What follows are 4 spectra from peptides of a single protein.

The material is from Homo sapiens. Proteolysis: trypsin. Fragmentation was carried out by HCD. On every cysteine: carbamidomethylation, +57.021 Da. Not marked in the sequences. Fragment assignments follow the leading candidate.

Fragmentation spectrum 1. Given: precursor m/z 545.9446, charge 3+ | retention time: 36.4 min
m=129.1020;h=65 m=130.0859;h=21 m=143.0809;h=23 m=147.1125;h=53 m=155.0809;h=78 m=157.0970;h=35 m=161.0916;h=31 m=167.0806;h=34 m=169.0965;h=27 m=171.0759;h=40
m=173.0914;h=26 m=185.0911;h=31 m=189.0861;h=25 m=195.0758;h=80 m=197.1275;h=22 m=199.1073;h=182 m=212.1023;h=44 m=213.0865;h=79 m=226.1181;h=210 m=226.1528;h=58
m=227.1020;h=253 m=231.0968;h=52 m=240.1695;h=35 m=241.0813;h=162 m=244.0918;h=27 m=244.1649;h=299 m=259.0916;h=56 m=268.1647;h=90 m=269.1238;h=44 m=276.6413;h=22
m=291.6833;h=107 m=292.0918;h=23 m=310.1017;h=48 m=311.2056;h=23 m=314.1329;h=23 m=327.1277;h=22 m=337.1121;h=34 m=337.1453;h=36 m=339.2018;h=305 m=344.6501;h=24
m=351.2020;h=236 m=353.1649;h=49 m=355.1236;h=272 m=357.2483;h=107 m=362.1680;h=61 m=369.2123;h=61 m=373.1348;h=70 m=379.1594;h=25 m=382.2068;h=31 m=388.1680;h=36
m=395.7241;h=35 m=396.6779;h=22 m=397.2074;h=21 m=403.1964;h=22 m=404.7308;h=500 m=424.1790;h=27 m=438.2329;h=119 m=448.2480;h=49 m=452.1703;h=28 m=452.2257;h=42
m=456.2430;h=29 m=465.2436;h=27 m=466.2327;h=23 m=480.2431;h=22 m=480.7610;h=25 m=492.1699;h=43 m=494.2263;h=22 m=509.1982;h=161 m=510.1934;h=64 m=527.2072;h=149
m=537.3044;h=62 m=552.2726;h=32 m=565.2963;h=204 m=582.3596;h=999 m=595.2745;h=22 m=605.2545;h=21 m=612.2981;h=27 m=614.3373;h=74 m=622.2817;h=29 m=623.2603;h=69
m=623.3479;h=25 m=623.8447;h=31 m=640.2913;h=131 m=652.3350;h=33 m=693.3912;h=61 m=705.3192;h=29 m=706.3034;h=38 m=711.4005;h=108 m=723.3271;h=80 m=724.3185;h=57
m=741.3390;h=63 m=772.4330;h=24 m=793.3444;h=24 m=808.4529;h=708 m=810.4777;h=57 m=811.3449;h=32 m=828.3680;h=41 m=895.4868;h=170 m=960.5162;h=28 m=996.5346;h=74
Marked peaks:
m/z 147.11: y1 +K
m/z 244.16: y2 +P
m/z 357.25: y3 +L
m/z 582.36: y5 +PQ
m/z 291.68: y5(2+)
m/z 711.40: y6 +E
m/z 808.45: y7 +P
m/z 404.73: y7(2+)
m/z 895.49: y8 +S
m/z 448.25: y8(2+)
m/z 996.53: y9 +T
m/z 259.09: b2 +EE
m/z 373.13: b3 +N
m/z 527.21: b5 +PG
m/z 640.29: b6 +L
m/z 741.34: b7 +T
m/z 828.37: b8 +S
m/z 129.10: y1-H2O
m/z 130.09: y1-NH3
m/z 226.15: y2-H2O
m/z 693.39: y6-H2O
m/z 395.72: y7-H2O(2+)
m/z 623.35: y12-H2O(2+)
m/z 241.08: b2-H2O
m/z 355.12: b3-H2O
m/z 509.20: b5-H2O
m/z 622.28: b6-H2O
m/z 623.26: b6-NH3
m/z 723.33: b7-H2O
m/z 724.32: b7-NH3
m/z 811.34: b8-NH3
m/z 231.10: a2
m/z 612.30: a6
m/z 155.08: internal PG
m/z 157.10: internal SP-CO
m/z 161.09: internal TS-CO
m/z 167.08: internal SP-H2O
m/z 171.08: internal TS-H2O
m/z 185.09: internal SP
m/z 189.09: internal TS
m/z 199.11: internal PE-CO
m/z 212.10: internal NP
m/z 226.12: internal PQ
m/z 227.10: internal PE
m/z 244.09: internal EN
m/z 268.16: internal PGL
m/z 269.12: internal NPG
m/z 314.13: internal SPE
m/z 339.20: internal PQL
m/z 369.21: internal PGLT
m/z 382.21: internal NPGL
m/z 456.24: internal PGLTS
m/z 565.30: internal PEPQL
m/z 623.84: y12-H2O(2+) M+1
Proposed peptide: EENPGLTSPEPQLPK - 0.99

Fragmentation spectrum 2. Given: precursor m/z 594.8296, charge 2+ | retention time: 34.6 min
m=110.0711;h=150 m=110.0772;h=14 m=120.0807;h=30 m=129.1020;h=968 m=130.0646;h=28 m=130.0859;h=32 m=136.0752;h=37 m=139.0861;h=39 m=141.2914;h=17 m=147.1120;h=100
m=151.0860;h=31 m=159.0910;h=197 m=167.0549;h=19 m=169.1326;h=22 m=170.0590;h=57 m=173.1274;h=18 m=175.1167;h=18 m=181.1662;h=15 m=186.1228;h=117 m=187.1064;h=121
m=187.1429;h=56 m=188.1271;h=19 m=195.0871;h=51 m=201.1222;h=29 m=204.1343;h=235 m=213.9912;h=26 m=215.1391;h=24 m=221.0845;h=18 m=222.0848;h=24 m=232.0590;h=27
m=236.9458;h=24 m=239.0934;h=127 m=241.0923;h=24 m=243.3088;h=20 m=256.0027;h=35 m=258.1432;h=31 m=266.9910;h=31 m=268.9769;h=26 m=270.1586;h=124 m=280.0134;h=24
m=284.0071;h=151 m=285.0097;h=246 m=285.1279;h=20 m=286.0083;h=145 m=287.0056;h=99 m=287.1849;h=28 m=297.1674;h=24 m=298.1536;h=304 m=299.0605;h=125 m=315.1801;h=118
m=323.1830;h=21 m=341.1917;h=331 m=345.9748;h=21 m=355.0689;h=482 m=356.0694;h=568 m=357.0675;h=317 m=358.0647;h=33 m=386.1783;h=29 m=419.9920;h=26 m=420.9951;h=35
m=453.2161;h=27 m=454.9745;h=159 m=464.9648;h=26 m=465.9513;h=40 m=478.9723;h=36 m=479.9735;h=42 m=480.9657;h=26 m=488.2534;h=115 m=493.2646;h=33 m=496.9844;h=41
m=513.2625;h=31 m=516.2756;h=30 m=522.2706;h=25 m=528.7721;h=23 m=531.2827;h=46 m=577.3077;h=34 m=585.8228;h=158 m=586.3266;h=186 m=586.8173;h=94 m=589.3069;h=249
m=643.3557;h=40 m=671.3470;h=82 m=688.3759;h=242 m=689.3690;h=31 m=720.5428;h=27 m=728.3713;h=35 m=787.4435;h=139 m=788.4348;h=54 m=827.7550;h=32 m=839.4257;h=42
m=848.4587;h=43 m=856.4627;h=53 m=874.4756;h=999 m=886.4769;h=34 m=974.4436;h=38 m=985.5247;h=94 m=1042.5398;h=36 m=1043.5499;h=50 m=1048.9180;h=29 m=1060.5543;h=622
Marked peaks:
m/z 147.11: y1 +K
m/z 204.13: y2 +G
m/z 341.19: y3 +H
m/z 589.31: y5 +TF
m/z 688.38: y6 +V
m/z 787.44: y7 +V
m/z 874.48: y8 +S
m/z 1060.55: y9 +W
m/z 315.18: b2 +KW
m/z 848.46: b7
m/z 985.52: b8 +H
m/z 493.26: b8(2+)
m/z 1042.54: b9 +G
m/z 129.10: y1-H2O
m/z 130.09: y1-NH3
m/z 186.12: y2-H2O
m/z 187.11: y2-NH3
m/z 323.18: y3-H2O
m/z 671.35: y6-NH3
m/z 856.46: y8-H2O
m/z 522.27: y9-NH3(2+)
m/z 297.17: b2-H2O
m/z 298.15: b2-NH3
m/z 513.26: b9-NH3(2+)
m/z 287.18: a2
m/z 585.82: precursor-H2O(2+)
m/z 173.13: internal VT-CO
m/z 195.09: internal HG
m/z 201.12: internal VT
m/z 386.18: internal TFH
m/z 110.07: H immonium
m/z 120.08: F immonium
m/z 159.09: W immonium
m/z 586.33: precursor-H2O(2+) M+1
Proposed peptide: KWSVVTFHGK - 0.99

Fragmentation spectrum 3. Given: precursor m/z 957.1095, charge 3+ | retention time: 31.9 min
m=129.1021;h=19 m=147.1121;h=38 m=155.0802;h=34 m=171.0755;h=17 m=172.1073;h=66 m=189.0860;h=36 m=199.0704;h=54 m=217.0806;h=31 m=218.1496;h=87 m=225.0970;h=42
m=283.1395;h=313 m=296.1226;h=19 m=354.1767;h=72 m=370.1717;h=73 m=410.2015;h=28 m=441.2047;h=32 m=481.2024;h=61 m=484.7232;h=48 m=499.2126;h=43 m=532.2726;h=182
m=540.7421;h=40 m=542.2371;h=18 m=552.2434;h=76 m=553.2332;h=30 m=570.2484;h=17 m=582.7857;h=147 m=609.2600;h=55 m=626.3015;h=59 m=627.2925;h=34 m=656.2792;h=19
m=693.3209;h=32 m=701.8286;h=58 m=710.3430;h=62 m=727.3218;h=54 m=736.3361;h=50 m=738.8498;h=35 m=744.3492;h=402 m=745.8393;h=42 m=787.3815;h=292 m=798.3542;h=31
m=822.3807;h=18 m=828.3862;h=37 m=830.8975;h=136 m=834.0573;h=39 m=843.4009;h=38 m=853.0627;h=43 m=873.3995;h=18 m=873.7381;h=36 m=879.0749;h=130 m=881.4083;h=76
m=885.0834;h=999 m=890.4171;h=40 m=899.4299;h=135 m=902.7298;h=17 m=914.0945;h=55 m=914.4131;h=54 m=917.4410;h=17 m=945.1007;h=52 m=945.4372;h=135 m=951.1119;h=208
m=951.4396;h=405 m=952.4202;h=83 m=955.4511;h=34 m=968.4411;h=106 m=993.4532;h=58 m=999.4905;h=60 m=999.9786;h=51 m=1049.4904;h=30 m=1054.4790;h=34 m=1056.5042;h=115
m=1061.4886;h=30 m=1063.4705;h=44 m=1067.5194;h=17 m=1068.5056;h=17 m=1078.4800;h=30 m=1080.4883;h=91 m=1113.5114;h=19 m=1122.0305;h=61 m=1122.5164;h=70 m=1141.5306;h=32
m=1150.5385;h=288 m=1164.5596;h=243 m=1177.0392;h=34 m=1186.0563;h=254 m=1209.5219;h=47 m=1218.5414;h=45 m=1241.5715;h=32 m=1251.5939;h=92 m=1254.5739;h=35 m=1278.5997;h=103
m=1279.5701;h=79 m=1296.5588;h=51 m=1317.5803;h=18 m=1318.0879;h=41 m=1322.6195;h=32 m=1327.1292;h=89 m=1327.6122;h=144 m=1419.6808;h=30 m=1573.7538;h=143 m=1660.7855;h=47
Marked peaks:
m/z 147.11: y1 +K
m/z 218.15: y2 +A
m/z 532.27: y5 +GQE
m/z 744.35: y7 +PD
m/z 881.41: y8 +H
m/z 441.20: y8(2+)
m/z 968.44: y9 +S
m/z 484.72: y9(2+)
m/z 1067.52: y10 +V
m/z 1164.56: y11 +P
m/z 582.79: y11(2+)
m/z 1251.59: y12 +S
m/z 626.30: y12(2+)
m/z 1322.62: y13 +A
m/z 1419.68: y14 +P
m/z 710.34: y14(2+)
m/z 738.85: y15(2+) +G
m/z 1573.75: y16 +P
m/z 787.38: y16(2+)
m/z 1660.79: y17 +S
m/z 830.90: y17(2+)
m/z 899.43: y18(2+) +H
m/z 999.49: y20(2+) +SI
m/z 1056.50: y21(2+) +N
m/z 1122.03: y22(2+) +M
m/z 1150.54: y23(2+) +G
m/z 1186.06: y24(2+) +A
m/z 1278.60: y26(2+) +GQ
m/z 1327.13: y27(2+) +P
m/z 885.08: y27(3+)
m/z 914.09: y28(3+) +S
m/z 217.08: b2 +ES
m/z 499.21: b5 +PGQ
m/z 570.25: b6 +A
m/z 1209.52: b12
m/z 1296.56: b13 +S
m/z 951.44: b20(2+)
m/z 129.10: y1-H2O
m/z 727.32: y7-NH3
m/z 1049.49: y10-H2O
m/z 701.83: y14-NH3(2+)
m/z 822.38: y17-NH3(2+)
m/z 890.42: y18-H2O(2+)
m/z 1113.51: y22-NH3(2+)
m/z 1141.53: y23-H2O(2+)
m/z 1177.04: y24-H2O(2+)
m/z 1241.57: y25-NH3(2+)
m/z 199.07: b2-H2O
m/z 296.12: b3-H2O
m/z 481.20: b5-H2O
m/z 552.24: b6-H2O
m/z 609.26: b7-H2O
m/z 1317.58: b27-H2O(2+)
m/z 1318.09: b27-NH3(2+)
m/z 189.09: a2
m/z 951.11: precursor-H2O(3+)
m/z 155.08: internal PG
m/z 225.10: internal HS
m/z 283.14: internal PGQ
m/z 354.18: internal PGQA
m/z 370.17: internal SPGQ
m/z 410.20: internal PGPAS
m/z 542.24: internal PGQAGM
Proposed peptide: ESPGQAGMNSIHSPGPASPVSHPDGQEAK - 0.99

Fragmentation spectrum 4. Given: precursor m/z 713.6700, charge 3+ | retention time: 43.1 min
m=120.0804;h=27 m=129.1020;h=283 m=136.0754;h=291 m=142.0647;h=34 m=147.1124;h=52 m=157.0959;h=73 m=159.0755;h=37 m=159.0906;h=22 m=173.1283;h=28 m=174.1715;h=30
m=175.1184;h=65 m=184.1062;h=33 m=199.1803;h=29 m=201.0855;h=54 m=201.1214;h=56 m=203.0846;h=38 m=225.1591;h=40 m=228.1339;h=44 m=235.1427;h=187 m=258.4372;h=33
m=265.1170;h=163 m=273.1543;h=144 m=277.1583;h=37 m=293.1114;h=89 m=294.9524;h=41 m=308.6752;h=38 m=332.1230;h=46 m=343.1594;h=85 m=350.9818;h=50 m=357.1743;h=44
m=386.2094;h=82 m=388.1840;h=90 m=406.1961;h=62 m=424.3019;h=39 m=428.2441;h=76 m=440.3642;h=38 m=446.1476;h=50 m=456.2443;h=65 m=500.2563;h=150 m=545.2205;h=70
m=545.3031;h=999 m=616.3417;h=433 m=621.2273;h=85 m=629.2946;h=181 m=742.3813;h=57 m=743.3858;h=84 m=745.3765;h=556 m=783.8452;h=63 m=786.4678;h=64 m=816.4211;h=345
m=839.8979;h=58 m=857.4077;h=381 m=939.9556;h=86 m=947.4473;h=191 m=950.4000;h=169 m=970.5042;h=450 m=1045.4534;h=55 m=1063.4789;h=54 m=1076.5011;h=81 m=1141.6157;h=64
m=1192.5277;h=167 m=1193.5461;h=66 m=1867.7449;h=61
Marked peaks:
m/z 175.12: y1 +R
m/z 545.30: y5
m/z 273.15: y5(2+)
m/z 616.34: y6 +A
m/z 308.68: y6(2+)
m/z 745.38: y7 +E
m/z 816.42: y8 +A
m/z 947.45: y9 +M
m/z 1076.50: y10 +E
m/z 293.11: b2 +EY
m/z 406.20: b3 +I
m/z 950.40: b8
m/z 1063.48: b9 +I
m/z 1192.53: b10 +E
m/z 388.18: b3-H2O
m/z 265.12: a2
m/z 201.09: internal AE
m/z 203.08: internal MA
m/z 228.13: internal VQ
m/z 343.16: internal VQD
m/z 446.15: internal QDSD
m/z 456.24: internal IVQD
m/z 136.08: Y immonium
Proposed peptide: EYIVQDSDIEMAEAPSSVR - 0.99

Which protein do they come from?
Zinc finger and SCAN domain-containing protein 5A (ZSCAN5A, Q9BUG6).

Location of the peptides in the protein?
KWSVVTFHGK (127-136), EYIVQDSDIEMAEAPSSVR (137-155), EENPGLTSPEPQLPK (230-244), ESPGQAGMNSIHSPGPASPVSHPDGQEAK (323-351).

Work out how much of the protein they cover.
73/496 residues (15%).